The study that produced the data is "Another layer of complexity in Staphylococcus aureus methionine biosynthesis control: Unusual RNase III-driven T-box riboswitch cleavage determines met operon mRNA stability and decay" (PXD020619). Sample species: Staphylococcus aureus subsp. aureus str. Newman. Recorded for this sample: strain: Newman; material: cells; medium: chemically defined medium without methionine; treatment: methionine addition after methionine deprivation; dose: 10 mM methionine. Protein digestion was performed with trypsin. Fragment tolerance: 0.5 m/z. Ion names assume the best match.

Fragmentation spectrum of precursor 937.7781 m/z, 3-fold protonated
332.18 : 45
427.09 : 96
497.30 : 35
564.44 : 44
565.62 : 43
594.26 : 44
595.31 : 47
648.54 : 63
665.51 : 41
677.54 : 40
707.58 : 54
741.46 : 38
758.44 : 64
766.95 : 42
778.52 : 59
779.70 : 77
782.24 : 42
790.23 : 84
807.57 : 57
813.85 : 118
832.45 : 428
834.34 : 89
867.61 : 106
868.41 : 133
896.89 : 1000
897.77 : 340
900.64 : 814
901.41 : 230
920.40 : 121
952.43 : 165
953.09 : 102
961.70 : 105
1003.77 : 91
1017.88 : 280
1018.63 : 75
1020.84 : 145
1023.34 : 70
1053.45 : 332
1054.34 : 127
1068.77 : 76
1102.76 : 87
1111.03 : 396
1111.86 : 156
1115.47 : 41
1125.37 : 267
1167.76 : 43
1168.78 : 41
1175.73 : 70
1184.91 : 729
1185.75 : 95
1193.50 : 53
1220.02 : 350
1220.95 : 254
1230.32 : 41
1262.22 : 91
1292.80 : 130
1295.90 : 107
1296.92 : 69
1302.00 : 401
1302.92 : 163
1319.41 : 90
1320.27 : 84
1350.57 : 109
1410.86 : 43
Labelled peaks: 427.09 is y3 +HDR | 677.54 is y5 +IH | 648.54 is y10^2 | 779.70 is y12^2 +FD | 896.89 is y14^2 +PH | 1017.88 is y16^2 +LE | 1053.45 is y17^2 +A | 1220.02 is y20^2 +AFD | 778.52 is b7 | 1003.77 is b17^2 | 1319.41 is b22^2 | 920.40 is y7-17 | 813.85 is b14-18^2 or y20^3
Peptide matches: {"LPYAFDALEPHFDKETMEIHHDR": "firm"}
Formula: C127H183N33O38S
Calculated mass: 2810.3122 Da
Error: +0.1 ppm
Matched intensity: 28%
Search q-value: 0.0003
Species: Staphylococcus aureus
Precursor neutral mass: 2810.312 Da
Order not shown by the fragments: L1-Y3, A4-D6, L8-E9, P10-H11, F12-D13, K14-M17, I19-H20, H21-D22